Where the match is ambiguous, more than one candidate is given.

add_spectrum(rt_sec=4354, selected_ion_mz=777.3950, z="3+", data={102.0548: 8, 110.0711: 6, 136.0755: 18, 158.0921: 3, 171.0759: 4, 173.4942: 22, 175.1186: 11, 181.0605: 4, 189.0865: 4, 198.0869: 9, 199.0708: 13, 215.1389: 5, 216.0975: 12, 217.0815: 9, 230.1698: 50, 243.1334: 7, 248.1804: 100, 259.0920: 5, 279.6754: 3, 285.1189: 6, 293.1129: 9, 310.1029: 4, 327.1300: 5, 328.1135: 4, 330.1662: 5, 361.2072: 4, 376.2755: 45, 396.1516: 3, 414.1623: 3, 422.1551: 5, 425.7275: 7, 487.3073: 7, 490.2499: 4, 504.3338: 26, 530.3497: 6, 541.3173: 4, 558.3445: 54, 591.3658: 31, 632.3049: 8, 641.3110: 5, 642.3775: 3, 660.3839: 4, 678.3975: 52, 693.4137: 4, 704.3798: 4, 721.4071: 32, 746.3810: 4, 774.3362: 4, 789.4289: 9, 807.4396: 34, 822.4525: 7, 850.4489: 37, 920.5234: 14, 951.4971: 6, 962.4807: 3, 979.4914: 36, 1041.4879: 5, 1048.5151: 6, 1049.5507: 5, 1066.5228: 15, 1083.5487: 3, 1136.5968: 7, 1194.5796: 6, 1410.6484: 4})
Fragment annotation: 376.28 = y1 +K(+229.16), 504.33 = y2 +Q, 591.37 = y3 +S, 678.40 = y4 +S, 807.44 = y5 +E, 920.52 = y6 +L, 1136.60 = y8 +SE, 558.34 = b2 +(+229.16)-QK(+72.02), 279.68 = b2^2, 721.41 = b3 +Y, 361.21 = b3^2, 850.45 = b4 +E, 425.73 = b4^2, 979.49 = b5 +E, 490.25 = b5^2, 1066.52 = b6 +S, 1194.58 = b7 +Q, 641.31 = b8^2 +S, 1410.65 = b9 +E, 487.31 = y2-NH3, 660.38 = y4-H2O, 789.43 = y5-H2O, 541.32 = b2-NH3, 704.38 = b3-NH3, 1048.52 = b6-H2O, 632.30 = b8-H2O^2, 530.35 = a2, 693.41 = a3, 822.45 = a4, 951.50 = a5, 189.09 = internal ES-CO, 198.09 = internal SQ-H2O, 199.07 = internal ES-H2O, 215.14 = internal EL-CO, 216.10 = internal SQ, 217.08 = internal ES, 243.13 = internal EL, 259.09 = internal EE, 293.11 = internal YE, 330.17 = internal SEL, 422.16 = internal YEE, 102.05 = imm. E, 136.08 = imm. Y, 230.17 = tag ion
Likeliest peptide: (+229.16)-QK(+72.02)YEESQSELESSQK(+229.16)
Match confidence: 75%
Alternative assignments: none of these (confidence 25%)

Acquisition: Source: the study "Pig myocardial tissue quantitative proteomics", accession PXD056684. The biological material was derived from Sus scrofa domesticus. Conditions of this sample: strain: Large White; material: myocardial tissue. Digestion of the proteins employed trypsin. Fragment spectra were generated by HCD and measured on Orbitrap Fusion.